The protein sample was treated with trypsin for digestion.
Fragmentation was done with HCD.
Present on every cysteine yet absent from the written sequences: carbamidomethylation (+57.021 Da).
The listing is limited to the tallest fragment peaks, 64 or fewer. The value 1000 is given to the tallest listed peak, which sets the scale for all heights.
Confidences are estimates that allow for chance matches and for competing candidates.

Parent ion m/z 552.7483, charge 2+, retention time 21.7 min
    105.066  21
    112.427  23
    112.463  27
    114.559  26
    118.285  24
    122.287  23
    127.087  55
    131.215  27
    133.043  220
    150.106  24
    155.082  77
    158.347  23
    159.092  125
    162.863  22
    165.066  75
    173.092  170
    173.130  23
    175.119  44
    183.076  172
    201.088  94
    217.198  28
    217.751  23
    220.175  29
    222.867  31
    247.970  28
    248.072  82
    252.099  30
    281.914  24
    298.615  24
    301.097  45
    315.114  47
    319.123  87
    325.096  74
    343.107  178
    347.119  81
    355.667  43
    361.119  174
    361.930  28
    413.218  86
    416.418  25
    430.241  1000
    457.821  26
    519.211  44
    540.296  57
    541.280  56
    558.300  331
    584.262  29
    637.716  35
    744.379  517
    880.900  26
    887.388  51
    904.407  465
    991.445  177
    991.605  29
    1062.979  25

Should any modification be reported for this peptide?
Yes, the peptide has acetylation on the N-terminus.

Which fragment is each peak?
175.119 (y1), 430.241 (y4), 558.300 (y5), 744.379 (y6), 904.407 (y7), 991.445 (y8), 201.088 (b2), 361.119 (b3), 413.218 (y4-NH3), 540.296 (y5-H2O), 541.280 (y5-NH3), 887.388 (y7-NH3), 183.076 (b2-H2O), 343.107 (b3-H2O), 173.092 (a2), 127.087 (internal PG-CO), 155.082 (internal PG), 248.072 (internal SC), 319.123 (internal CW-CO), 347.119 (internal CW), 133.043 (imm C(cam)), 159.092 (imm W)

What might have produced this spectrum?
* (+42.01)-ASCWQPGTR, 0.99

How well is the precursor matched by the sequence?
Error +0.2 ppm vs. calculated m/z 552.7482.